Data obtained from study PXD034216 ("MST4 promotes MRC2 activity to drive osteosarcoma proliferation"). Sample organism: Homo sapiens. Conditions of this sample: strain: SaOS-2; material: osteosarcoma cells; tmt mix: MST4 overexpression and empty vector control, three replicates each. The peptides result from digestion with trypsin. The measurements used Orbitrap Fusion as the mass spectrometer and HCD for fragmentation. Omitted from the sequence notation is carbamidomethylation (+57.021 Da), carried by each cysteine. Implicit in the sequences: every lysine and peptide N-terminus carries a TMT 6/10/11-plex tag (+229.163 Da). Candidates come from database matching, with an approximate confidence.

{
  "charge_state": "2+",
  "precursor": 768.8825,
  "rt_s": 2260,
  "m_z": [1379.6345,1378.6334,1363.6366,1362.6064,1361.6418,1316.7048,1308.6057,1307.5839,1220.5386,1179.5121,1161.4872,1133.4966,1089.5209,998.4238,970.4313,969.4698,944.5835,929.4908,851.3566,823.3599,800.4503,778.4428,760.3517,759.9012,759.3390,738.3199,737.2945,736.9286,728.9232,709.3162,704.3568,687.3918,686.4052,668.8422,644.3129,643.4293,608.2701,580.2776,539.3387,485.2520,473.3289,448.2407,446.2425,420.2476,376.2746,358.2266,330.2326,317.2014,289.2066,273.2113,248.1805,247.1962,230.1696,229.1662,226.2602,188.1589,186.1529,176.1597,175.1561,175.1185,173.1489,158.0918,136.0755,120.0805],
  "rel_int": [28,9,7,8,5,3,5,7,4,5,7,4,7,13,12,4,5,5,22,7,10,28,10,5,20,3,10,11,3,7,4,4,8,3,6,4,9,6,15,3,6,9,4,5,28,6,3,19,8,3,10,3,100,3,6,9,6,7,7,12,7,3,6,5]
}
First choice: SMCENFYK
Match probability: 0.99
Modifications: only the fixed ones
Calculated mass: 1535.7518 Da
Matched intensity: 50%
Bonds covered: 7 of 7
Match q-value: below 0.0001
Neutral mass: 1535.750 Da
Residues the ladder does not order: none
What each peak is: 376.2746 = y1 +K | 539.3387 = y2 +Y | 686.4052 = y3 +F | 800.4503 = y4 +N | 929.4908 = y5 +E | 1089.5209 = y6 +C | 317.2014 = b1 +S | 448.2407 = b2 +M | 608.2701 = b3 +C | 851.3566 = b5 +EN | 998.4238 = b6 +F | 1161.4872 = b7 +Y | 289.2066 = a1 | 420.2476 = a2 | 580.2776 = a3 | 823.3599 = a5 | 970.4313 = a6 | 1133.4966 = a7 | 120.0805 = F immonium | 136.0755 = Y immonium | 230.1696 = intact tag